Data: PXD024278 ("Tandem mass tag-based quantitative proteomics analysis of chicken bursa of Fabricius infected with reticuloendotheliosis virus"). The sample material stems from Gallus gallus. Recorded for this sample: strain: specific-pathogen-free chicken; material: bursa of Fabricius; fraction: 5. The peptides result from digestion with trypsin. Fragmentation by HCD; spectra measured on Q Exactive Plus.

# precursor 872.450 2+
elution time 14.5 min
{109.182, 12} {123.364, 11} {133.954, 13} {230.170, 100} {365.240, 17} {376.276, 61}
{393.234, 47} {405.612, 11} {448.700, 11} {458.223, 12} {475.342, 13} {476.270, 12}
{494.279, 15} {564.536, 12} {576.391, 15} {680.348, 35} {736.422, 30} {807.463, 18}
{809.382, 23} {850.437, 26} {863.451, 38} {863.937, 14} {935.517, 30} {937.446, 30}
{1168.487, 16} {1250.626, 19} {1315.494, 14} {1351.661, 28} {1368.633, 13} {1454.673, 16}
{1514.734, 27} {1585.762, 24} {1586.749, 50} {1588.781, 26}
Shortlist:
1. (+229.16)-YTGEEQAC(+57.02)TVK(+229.16) | 99%
Intensity explained: 67%
Backbone bonds with an ion: 9 of 10
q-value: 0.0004
Organism: Gallus gallus
Fragment ions:
y1: 376.276
y2: 475.342
y3: 576.391
y4: 736.422
y5: 807.463
y6: 935.517
y9: 1250.626
y10: 1351.661
b1: 393.234
b2: 494.279
b4: 680.348
b5: 809.382
b6: 937.446
b10: 1368.633
b2-18: 476.270
a1: 365.240
prec-18^2: 863.451
prec-17^2: 863.937
tag ion: 230.170